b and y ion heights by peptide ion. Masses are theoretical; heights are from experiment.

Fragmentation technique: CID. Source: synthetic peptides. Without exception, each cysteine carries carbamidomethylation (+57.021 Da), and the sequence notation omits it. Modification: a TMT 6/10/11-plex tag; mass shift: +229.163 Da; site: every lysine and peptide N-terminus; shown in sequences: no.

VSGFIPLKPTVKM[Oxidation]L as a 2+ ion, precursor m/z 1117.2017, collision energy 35
<peaks>
329.239 = 4 "b1"
416.271 = 8 "b2"
473.292 = 15 "b3"
620.361 = 74 "b4"
636.395 = 5 "y3"
645.915 = 1 "y7 2+"
650.923 = 5 "b8 2+"
733.445 = 100 "b5"
735.464 = 3 "y4"
749.974 = 3 "b10 2+"
750.983 = 25 "y9 2+"
799.508 = 5 "b11 2+"
807.525 = 6 "y10 2+"
830.497 = 3 "b6"
836.511 = 2 "y5"
909.570 = 4 "y12 2+"
933.564 = 38 "y6"
943.581 = 12 "b7"
953.086 = 14 "y13 2+"
978.137 = 35 "b12 2+"
1051.654 = 8 "b13 2+"
1290.822 = 9 "y7"
1300.839 = 59 "b8"
1403.906 = 2 "y8"
1498.940 = 3 "b10"
1500.959 = 85 "y9"
1598.008 = 8 "b11"
1614.043 = 6 "y10"
1761.111 = 1 "y11"
1818.133 = 2 "y12"
1905.165 = 5 "y13"
</peaks>

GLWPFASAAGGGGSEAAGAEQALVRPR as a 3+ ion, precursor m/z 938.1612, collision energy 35
<peaks>
272.172 = 3 "y2"
287.192 = 5 "b1"
356.235 = 1 "y6 2+"
400.276 = 23 "b2"
420.264 = 3 "y7 2+"
520.304 = 3 "y9 2+"
548.815 = 1 "y10 2+"
586.355 = 38 "b3"
619.852 = 19 "y12 2+"
640.425 = 3 "y5"
683.408 = 3 "b4"
684.373 = 3 "y13 2+"
711.462 = 4 "y6"
756.400 = 3 "y15 2+"
784.911 = 5 "y16 2+"
813.421 = 5 "y17 2+"
830.476 = 8 "b5"
839.521 = 5 "y7"
841.932 = 8 "y18 2+"
877.451 = 6 "y19 2+"
901.513 = 16 "b6"
912.969 = 8 "y20 2+"
956.485 = 10 "y21 2+"
968.564 = 3 "y8"
988.545 = 6 "b7"
992.004 = 10 "y22 2+"
1039.601 = 3 "y9"
1059.583 = 6 "b8"
1065.538 = 11 "y23 2+"
1096.622 = 4 "y10"
1114.064 = 100 "y24 2+"
1130.620 = 9 "b9"
1167.659 = 3 "y11"
1187.641 = 3 "b10"
1207.104 = 38 "y25 2+"
1238.696 = 4 "y12"
1244.662 = 4 "b11"
1263.646 = 9 "y26 2+"
1271.156 = 6 "b25 2+"
1301.684 = 1 "b12"
1319.682 = 11 "b26 2+"
1358.705 = 3 "b13"
1574.780 = 4 "b15"
1645.817 = 3 "b16"
1716.854 = 3 "b17"
1973.955 = 1 "b20"
</peaks>

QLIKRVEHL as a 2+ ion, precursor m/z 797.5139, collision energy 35
<peaks>
249.140 = 1 "y4 2+"
269.161 = 4 "y2"
358.229 = 8 "b1"
398.203 = 2 "y3"
471.313 = 8 "b2"
497.272 = 2 "y4"
549.382 = 13 "b5 2+"
562.361 = 2 "y7 2+"
584.397 = 11 "b3"
598.916 = 13 "b6 2+"
618.903 = 5 "y8 2+"
653.373 = 9 "y5"
663.437 = 76 "b7 2+"
731.967 = 100 "b8 2+"
941.655 = 7 "b4"
1010.631 = 8 "y6"
1097.756 = 3 "b5"
1123.715 = 8 "y7"
1196.824 = 3 "b6"
1236.799 = 8 "y8"
1325.867 = 10 "b7"
</peaks>

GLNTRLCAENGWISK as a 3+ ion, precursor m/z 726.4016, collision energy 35
<peaks>
287.192 = 3 "b1"
376.276 = 46 "y1"
381.739 = 29 "y4 2+"
386.237 = 14 "b5 2+"
400.276 = 9 "b2"
442.779 = 11 "b6 2+"
463.308 = 77 "y2"
514.319 = 14 "b3"
522.795 = 26 "b7 2+"
531.793 = 9 "y7 2+"
558.313 = 11 "b8 2+"
567.311 = 6 "y8 2+"
576.392 = 69 "y3"
615.366 = 11 "b4"
622.835 = 66 "b9 2+"
647.327 = 11 "y9 2+"
679.856 = 37 "b10 2+"
703.869 = 23 "y10 2+"
708.367 = 100 "b11 2+"
762.471 = 20 "y4"
771.467 = 11 "b5"
781.919 = 9 "y11 2+"
801.406 = 69 "b12 2+"
819.493 = 46 "y5"
832.443 = 23 "y12 2+"
857.948 = 37 "b13 2+"
884.552 = 9 "b6"
889.464 = 20 "y13 2+"
901.464 = 34 "b14 2+"
933.536 = 31 "y6"
946.007 = 14 "y14 2+"
1044.582 = 3 "b7"
1062.578 = 9 "y7"
1115.619 = 3 "b8"
1133.615 = 6 "y8"
1244.662 = 3 "b9"
1293.646 = 9 "y9"
1415.726 = 3 "b11"
</peaks>

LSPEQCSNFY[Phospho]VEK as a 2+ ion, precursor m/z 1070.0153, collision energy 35
<peaks>
343.254 = 14 "b1"
376.276 = 28 "y1"
430.286 = 39 "b2"
505.318 = 21 "y2"
527.339 = 6 "b3"
604.387 = 19 "y3"
656.382 = 32 "b4"
678.299 = 1 "y8 2+"
742.328 = 8 "y9 2+"
784.440 = 23 "b5"
806.849 = 4 "y10 2+"
847.416 = 19 "y4"
855.376 = 8 "y11 2+"
898.892 = 11 "y12 2+"
944.471 = 20 "b6"
994.485 = 27 "y5"
1031.503 = 100 "b7"
1108.528 = 11 "y6"
1145.546 = 14 "b8"
1195.560 = 19 "y7"
1292.614 = 11 "b9"
1355.590 = 5 "y8"
1483.649 = 2 "y9"
1535.644 = 7 "b10"
1612.692 = 15 "y10"
1634.712 = 6 "b11"
1709.744 = 31 "y11"
1763.755 = 13 "b12"
1796.776 = 10 "y12"
</peaks>

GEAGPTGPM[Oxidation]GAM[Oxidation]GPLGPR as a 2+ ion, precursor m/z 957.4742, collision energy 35
<peaks>
416.234 = 100 "b2"
487.271 = 75 "b3"
544.293 = 75 "b4"
596.352 = 50 "y6"
714.342 = 25 "y15 2+"
742.393 = 50 "b6"
743.387 = 75 "y7"
799.415 = 75 "b7"
814.424 = 25 "y8"
871.445 = 50 "y9"
896.468 = 50 "b8"
1043.503 = 25 "b9"
1115.534 = 25 "y11"
1172.555 = 50 "y12"
1370.656 = 25 "y14"
1427.677 = 25 "y15"
1498.714 = 25 "y16"
</peaks>